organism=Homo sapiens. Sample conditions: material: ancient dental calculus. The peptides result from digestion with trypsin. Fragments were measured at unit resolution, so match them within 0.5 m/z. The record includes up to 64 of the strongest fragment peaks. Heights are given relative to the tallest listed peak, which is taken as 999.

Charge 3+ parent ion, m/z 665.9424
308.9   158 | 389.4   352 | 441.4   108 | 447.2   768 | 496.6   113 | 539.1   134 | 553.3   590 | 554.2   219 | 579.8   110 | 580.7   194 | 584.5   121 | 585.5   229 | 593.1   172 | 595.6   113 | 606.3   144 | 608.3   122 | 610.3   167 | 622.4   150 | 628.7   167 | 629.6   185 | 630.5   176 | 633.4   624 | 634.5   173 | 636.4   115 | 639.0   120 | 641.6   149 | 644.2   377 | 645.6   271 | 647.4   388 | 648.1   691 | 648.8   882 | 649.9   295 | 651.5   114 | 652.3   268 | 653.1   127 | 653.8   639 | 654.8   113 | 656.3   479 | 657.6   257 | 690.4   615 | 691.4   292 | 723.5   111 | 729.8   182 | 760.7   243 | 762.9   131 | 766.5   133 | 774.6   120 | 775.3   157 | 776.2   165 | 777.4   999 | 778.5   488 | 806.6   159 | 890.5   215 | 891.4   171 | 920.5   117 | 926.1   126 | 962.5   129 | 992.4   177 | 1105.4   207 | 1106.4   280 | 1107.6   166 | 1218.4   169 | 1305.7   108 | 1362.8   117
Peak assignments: 633.4 b8, 690.4 b9, 777.4 b10, 389.4 b10(2+), 608.3 b14-H2O(2+), 634.5 b8 iso1, 691.4 b9 iso1, 778.5 b10 iso1
Putative peptide: EGGAGGGFGSPMDIFDMFFG, 40%
Precursor neutral mass: 1994.805 Da